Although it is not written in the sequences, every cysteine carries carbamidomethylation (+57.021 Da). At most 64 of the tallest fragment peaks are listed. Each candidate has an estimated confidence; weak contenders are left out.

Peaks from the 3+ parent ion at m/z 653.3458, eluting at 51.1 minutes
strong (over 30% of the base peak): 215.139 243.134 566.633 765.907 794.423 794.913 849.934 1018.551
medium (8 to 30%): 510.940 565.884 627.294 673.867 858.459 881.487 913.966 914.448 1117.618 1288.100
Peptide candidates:
1. LEQGPSTQVTVSREDALK - 90%
Mods: none
Formula: C82H140N24O31
Error: +2.0 ppm
Intensity explained: 68%
Cleavages seen: 7 of 17
Species: Hypsibius exemplaris
Neutral mass: 1957.016 Da
Order taken from the database: L1-E2, P5-S6, T7-Q8, T10-A16, L17-K18
Peak labels: {"a2": 215.139, "b2": 243.134, "y12²⁺": 673.867, "y14²⁺": 765.907, "y15²⁺": 794.423, "b16²⁺": 849.934, "y16²⁺": 858.459, "y17-H2O²⁺": 913.966, "y17-NH3²⁺": 914.448, "y9": 1018.551, "y10": 1117.618}

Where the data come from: The study's record names Ramazzottius varieornatus and Hypsibius exemplaris. Two tardigrade species with different desiccation tolerance were compared by proteomics of their isolated storage cells, aiming to identify protein differences that could explain the tolerance disparity. Storage cells were isolated from starved adult animals of each species. Peptides were produced with trypsin as the protease. Acquisition details: instrument Orbitrap Exploris 480, fragmentation HCD.